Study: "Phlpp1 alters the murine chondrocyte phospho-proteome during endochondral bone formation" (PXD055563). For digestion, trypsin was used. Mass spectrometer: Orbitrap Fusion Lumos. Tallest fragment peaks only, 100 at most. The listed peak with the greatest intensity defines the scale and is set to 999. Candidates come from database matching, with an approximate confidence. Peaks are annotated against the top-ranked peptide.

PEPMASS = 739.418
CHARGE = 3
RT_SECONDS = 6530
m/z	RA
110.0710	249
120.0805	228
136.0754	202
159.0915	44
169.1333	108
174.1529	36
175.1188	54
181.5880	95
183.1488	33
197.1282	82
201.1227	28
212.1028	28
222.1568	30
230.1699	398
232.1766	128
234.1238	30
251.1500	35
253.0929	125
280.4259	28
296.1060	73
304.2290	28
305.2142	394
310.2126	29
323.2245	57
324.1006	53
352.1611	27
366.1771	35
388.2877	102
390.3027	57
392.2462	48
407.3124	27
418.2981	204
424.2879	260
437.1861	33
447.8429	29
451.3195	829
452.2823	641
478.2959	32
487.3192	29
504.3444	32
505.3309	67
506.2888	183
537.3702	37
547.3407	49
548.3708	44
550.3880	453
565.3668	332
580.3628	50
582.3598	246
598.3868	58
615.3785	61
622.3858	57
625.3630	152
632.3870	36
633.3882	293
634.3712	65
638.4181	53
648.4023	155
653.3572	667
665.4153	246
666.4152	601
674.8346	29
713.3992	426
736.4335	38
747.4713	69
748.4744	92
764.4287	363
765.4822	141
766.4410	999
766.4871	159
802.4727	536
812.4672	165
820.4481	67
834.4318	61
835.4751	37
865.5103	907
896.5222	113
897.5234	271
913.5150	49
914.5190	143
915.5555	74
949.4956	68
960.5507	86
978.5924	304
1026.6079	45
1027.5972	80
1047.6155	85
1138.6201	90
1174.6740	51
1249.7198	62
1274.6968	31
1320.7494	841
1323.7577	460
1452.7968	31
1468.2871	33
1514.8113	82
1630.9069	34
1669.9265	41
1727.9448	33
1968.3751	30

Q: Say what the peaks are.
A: 451.32 is y(1) +K[+304.2071]; 550.39 is y(2) +V; 665.42 is y(3) +D; 802.47 is y(4) +H; 915.56 is y(5) +L; 392.25 is b(1) +[+304.2071]-S; 506.29 is b(2) +N; 653.36 is b(3) +F; 766.44 is b(4) +L; 865.51 is b(5) +V; 978.59 is b(6) +L; 1138.62 is b(7) +C[+57.0215]; 478.30 is a(2); 625.36 is a(3); 352.16 is internal HDV; 366.18 is internal LHD; 437.19 is internal LC[+57.0215]Y; 110.07 is immonium H; 120.08 is immonium F; 136.08 is immonium Y; 305.21 is cleaved tag

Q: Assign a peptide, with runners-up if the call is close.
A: [+304.2071]-SNFLVLC[+57.0215]YLHDVK[+304.2071]
P(correct): 99%

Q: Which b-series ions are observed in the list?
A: b1, b2, b3, b4, b5, b6 and b7.

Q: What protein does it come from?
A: Prolyl endopeptidase (Prep, Q9QUR6), residues 346 to 358.